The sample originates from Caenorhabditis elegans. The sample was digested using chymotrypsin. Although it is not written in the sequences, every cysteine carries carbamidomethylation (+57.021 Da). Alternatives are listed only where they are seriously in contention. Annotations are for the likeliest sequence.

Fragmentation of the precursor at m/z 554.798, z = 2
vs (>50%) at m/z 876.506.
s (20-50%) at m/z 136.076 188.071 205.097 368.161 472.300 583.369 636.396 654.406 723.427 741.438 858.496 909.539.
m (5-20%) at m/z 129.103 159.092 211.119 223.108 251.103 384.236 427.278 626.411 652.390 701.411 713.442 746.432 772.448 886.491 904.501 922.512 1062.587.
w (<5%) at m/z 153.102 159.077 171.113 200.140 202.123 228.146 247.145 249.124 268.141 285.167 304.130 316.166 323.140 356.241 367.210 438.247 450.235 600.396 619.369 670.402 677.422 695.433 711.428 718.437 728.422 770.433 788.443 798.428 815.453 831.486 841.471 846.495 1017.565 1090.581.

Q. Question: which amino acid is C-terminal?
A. Tryptophan, W.

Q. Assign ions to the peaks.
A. y1 +W at 205.097 | y2 +Y at 368.161 | b2 +AR at 228.146 | b3 +G at 285.167 | b4 +V at 384.236 | b6 +AK at 583.369 | b7 +A at 654.406 | b8 +S at 741.438 | b9 +Y at 904.501 | b2-NH3 at 211.119 | b3-NH3 at 268.141 | b4-NH3 at 367.210 | b5-NH3 at 438.247 | b7-H2O at 636.396 | b8-H2O at 723.427 | b9-H2O at 886.491 | a4 at 356.241 | a7 at 626.411 | a8 at 713.442 | a9 at 876.506 | internal AS at 159.077 | internal VA at 171.113 | internal AK at 200.140 | internal SY-CO at 223.108 | internal SY at 251.103 | internal KASY at 450.235 | Imm-Y at 136.076 | Imm-W at 159.092

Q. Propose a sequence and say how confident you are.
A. {"ARGVAKASYW": "99%"}

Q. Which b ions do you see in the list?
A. b2, b3, b4, b6, b7, b8 and b9.

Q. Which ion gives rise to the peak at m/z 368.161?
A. It is y2 at m/z 368.161: the last 2 residues (YW), charge 1+.